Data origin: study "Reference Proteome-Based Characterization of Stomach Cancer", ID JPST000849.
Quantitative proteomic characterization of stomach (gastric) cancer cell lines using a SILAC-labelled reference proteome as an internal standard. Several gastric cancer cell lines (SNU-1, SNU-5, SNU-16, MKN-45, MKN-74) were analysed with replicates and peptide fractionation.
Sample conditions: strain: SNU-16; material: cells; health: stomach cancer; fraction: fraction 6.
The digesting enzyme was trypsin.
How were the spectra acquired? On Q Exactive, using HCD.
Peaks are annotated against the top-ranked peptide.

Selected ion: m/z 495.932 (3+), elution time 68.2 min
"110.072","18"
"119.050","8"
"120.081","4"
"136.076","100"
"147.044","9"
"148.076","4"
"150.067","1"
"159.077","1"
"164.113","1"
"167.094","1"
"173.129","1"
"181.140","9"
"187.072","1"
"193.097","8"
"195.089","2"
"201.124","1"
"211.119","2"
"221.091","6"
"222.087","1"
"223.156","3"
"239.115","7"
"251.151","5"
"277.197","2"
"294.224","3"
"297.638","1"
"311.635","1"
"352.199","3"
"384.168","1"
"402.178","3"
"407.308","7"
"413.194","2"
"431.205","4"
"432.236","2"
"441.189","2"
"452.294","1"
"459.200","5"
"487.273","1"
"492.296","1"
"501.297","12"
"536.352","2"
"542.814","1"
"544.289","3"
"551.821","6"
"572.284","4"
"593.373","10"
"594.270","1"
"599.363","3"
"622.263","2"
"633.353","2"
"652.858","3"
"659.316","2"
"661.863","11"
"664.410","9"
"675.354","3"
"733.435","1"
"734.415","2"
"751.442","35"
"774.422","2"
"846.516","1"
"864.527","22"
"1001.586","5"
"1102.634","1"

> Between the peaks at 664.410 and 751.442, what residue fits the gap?
The gap is 87.032, which matches serine (S), residue mass 87.032.

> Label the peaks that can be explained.
181.140 = y1, 294.224 = y2, 407.308 = y3, 536.352 = y4, 593.373 = y5, 664.410 = y6, 751.442 = y7, 864.527 = y8, 1001.586 = y9, 501.297 = y9(2+), 1102.634 = y10, 551.821 = y10(2+), 633.353 = y11(2+), 661.863 = y12(2+), 221.091 = b2, 622.263 = b5, 311.635 = b5(2+), 164.113 = y1-17, 277.197 = y2-17, 733.435 = y7-18, 734.415 = y7-17, 846.516 = y8-18, 492.296 = y9-18(2+), 542.814 = y10-18(2+), 652.858 = y12-18(2+), 193.097 = a2, 594.270 = a5, 159.077 = int(SA), 173.129 = int(LS-28), 187.072 = int(GE), 201.124 = int(LS), 211.119 = int(TH-28), 223.156 = int(HL-28), 239.115 = int(TH), 251.151 = int(HL), 352.199 = int(THL), 384.168 = int(YTH-18), 402.178 = int(YTH), 459.200 = int(GYTH), 110.072 = immonium H, 136.076 = immonium Y

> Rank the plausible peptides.
1. YGYTHLSAGELLR(+6) | 99%